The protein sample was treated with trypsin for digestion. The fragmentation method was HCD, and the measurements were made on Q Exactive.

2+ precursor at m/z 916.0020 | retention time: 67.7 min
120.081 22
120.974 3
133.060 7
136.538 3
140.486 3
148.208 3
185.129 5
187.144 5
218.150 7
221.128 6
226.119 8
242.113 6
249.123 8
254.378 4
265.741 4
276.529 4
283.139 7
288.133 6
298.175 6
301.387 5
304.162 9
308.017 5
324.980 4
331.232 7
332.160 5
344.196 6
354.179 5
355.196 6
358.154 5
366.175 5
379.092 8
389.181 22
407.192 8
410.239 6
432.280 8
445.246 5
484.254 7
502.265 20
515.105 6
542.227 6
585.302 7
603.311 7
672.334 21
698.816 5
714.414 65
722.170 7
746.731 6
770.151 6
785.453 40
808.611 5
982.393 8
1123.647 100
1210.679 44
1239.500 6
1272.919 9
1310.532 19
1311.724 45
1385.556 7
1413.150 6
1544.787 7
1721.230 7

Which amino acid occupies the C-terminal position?
Lysine [K].

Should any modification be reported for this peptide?
No.

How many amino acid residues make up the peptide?
18 residues in total.

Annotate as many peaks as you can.
218.150: y2; 331.232: y3; 432.280: y4; 714.414: y7; 785.453: y8; 1123.647: y11; 1210.679: y12; 1311.724: y13; 407.192: b4; 288.133: b3-H2O; 389.181: b4-H2O; 502.265: b5-H2O; 603.311: b6-H2O; 185.129: int IA; 221.128: int TF-CO; 226.119: int PQ; 249.123: int TF; 283.139: int APN; 354.179: int APNA; 410.239: int PQIA; 120.081: immonium F

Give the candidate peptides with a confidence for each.
GTFTLTSPQIAPNATIAK
How sure: very strong, 99%
Other possibilities: none close